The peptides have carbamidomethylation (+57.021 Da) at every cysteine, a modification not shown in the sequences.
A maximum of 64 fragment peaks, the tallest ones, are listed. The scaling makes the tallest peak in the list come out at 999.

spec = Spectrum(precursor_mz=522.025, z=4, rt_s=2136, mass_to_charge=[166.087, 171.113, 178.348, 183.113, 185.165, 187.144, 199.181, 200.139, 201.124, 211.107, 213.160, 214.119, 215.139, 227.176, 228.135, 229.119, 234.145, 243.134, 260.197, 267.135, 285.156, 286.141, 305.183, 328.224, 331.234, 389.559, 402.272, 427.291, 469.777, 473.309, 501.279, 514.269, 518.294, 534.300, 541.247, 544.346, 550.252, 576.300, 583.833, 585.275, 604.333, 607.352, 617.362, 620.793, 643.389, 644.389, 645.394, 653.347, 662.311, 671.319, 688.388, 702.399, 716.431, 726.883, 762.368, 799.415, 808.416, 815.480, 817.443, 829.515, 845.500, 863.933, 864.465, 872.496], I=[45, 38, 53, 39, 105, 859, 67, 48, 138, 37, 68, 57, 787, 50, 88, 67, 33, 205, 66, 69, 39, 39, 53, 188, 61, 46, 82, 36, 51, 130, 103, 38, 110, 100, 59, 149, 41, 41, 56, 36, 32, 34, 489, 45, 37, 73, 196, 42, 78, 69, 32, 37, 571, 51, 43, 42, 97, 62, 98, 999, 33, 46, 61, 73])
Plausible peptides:
#1 LEVQYFHDHATVTAAAALK: 0.99
Elemental formula: C95H145N25O28 | Monoisotopic mass: 2084.0691 Da | Matched intensity: 29% | Cleavages seen: 13 of 18 | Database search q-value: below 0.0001 | Residues whose order the peaks leave open: L1-E2, V3-Q4, H7-H9, L18-K19
Ions assigned: internal-AAA = 214.12 | a2 = 215.14 | b2 = 243.13 | y2 = 260.20 | internal-AAAA = 285.16 | y3 = 331.23 | y4 = 402.27 | y5 = 473.31 | y6 = 544.35 | b9^2 = 585.28 | b10^2 = 620.79 | y7 = 645.39 | y13^2 = 653.35 | b11-H2O^2 = 662.31 | b11^2 = 671.32 | y14^2 = 726.88 | y15-H2O^2 = 799.42 | y15^2 = 808.42 | y16-NH3^2 = 863.93
Another precursor seems to contribute: TLLVVNVASK/2 at m/z 522.33, with y2 = 234.15 | y3 = 305.18 | b3 = 328.22 | b4 = 427.29 | y5 = 518.29 | y6 = 617.36 | y7 = 716.43 | y8 = 829.52

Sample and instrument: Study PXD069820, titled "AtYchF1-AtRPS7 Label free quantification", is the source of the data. The sample was taken from Arabidopsis thaliana. Sample details: material: whole seedlings; time: 11 days old. The protease here was trypsin. Instrument: Orbitrap Fusion Lumos; fragmentation: HCD.